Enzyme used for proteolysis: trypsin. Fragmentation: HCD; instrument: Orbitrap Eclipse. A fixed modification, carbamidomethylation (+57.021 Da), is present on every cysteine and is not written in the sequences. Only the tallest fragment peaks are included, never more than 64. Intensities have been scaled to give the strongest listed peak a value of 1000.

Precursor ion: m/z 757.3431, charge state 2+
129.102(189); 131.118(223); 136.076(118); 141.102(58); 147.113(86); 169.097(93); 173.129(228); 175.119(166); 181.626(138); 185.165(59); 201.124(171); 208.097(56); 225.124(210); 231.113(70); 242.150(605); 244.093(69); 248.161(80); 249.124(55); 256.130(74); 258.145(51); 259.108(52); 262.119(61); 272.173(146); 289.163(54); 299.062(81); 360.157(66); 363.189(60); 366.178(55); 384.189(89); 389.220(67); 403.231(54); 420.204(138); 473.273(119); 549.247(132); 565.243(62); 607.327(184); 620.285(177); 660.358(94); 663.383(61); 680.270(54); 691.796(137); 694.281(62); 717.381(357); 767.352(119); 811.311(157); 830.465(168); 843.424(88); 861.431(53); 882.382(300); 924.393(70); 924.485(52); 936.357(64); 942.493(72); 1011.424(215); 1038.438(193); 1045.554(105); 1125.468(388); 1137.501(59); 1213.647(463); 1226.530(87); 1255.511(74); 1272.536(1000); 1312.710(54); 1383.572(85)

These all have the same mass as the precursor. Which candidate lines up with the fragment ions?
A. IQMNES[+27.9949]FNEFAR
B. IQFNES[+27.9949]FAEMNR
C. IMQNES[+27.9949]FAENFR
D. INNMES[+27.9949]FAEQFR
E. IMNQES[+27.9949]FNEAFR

Final answer: B, IQFNES[+27.9949]FAEMNR. Per candidate, the matched b and y ions number 3 for A, 12 for B, 1 for C, 1 for D and 1 for E.

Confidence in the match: 0.90
What each peak is: 175.119 y1, 225.124 b2-NH3, 242.150 b2, 244.093 int NE, 262.119 int FN, 289.163 y2, 389.220 b3, 420.204 y3, 549.247 y4, 620.285 y5, 691.796 y11-H2O^2+, 767.352 y6, 882.382 y7, 1011.424 y8, 1125.468 y9, 1255.511 y10-NH3, 1272.536 y10, 1383.572 y11-NH3